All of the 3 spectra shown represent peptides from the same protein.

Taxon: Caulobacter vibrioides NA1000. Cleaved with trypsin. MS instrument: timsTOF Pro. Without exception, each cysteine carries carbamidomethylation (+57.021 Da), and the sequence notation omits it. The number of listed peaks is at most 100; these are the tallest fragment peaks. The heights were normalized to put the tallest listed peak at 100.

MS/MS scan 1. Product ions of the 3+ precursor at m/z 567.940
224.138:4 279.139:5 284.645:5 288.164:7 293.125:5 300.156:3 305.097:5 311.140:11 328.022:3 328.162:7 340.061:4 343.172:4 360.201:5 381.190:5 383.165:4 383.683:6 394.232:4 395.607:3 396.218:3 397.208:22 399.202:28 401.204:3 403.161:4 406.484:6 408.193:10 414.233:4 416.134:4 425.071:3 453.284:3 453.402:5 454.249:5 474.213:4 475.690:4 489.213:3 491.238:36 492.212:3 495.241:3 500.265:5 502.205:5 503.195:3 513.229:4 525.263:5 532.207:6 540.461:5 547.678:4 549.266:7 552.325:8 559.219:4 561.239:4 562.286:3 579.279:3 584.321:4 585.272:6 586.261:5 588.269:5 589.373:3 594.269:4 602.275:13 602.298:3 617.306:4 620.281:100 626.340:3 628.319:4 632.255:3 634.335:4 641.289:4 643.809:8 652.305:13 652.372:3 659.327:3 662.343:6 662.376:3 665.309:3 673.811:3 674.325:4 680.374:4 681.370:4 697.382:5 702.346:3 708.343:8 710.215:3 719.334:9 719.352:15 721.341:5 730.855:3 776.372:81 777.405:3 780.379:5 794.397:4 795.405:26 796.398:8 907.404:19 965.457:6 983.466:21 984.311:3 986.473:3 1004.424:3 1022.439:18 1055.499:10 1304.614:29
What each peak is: internal-AID (300.156), internal-GAAQ (328.162), y3-NH3+ (343.172), y3+ (360.201), b5-H2O+ (381.190), internal-PAID (397.208), b5+ (399.202), y4-NH3+ (474.213), y4+ (491.238), internal-PAIDMG (585.272), y5-H2O+ (602.275), y5+ (620.281), y12-NH3++ (643.809), y12++ (652.305), b8+ (680.374), y6+ (719.352), y7+ (776.372), b9+ (795.405), y8+ (907.404), b11-H2O+ (965.457), b11+ (983.466), y9-H2O+ (1004.424), y9+ (1022.439)
Assignment: AGAAQPAIDMGVEMNAR
Confidence: confident

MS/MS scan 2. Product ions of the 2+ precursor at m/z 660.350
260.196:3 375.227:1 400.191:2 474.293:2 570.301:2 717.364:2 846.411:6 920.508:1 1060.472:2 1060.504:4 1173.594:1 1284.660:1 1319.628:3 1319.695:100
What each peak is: y2+ (260.196), y3+ (375.227), b4+ (400.191), y4+ (474.293), b6+ (570.301), b7+ (717.364), b8+ (846.411), y8+ (920.508), b10+ (1060.504), b11+ (1173.594), prec+ (1319.695)
Assignment: GRADGLFEVDLK
Confidence: confident

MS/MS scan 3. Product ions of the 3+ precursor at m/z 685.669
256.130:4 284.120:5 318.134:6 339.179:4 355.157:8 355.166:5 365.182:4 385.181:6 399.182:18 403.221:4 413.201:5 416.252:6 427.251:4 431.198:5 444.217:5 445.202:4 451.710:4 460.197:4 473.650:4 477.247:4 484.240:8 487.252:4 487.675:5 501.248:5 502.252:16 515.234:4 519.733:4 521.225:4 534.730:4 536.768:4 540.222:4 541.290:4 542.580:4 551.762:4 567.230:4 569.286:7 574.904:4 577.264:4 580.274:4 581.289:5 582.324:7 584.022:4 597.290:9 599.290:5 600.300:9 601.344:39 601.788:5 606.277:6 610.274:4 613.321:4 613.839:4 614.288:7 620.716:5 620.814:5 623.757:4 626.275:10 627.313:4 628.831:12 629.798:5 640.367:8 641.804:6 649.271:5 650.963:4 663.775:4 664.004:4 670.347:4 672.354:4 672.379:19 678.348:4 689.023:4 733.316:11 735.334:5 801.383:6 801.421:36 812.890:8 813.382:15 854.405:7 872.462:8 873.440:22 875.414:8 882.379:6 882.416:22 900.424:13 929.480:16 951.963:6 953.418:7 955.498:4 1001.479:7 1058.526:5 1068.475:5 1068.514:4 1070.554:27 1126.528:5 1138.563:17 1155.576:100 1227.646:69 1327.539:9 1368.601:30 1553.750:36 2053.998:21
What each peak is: b3+ (318.134), b4-H2O+ (413.201), b5-H2O+ (484.240), b5+ (502.252), y12-H2O++ (569.286), b6-H2O+ (581.289), y6+ (601.344), y7+ (672.379), y8+ (801.421), y17++ (812.890), y9+ (872.462), b9-H2O+ (882.416), b9+ (900.424), y10+ (929.480), y11+ (1058.526), b11+ (1126.528), y12-NH3+ (1138.563), y12+ (1155.576), y16+ (1553.750)
Assignment: TDTIAPEATPEGAEAGQAGIR
Confidence: confident

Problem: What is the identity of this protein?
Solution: Protein-export protein SecB (secB, B8GW20).

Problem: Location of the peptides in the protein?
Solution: TDTIAPEATPEGAEAGQAGIR (2-22), AGAAQPAIDMGVEMNAR (44-60), GRADGLFEVDLK (61-72).

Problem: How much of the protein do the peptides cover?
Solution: Of 163 residues, they cover 50 (31%).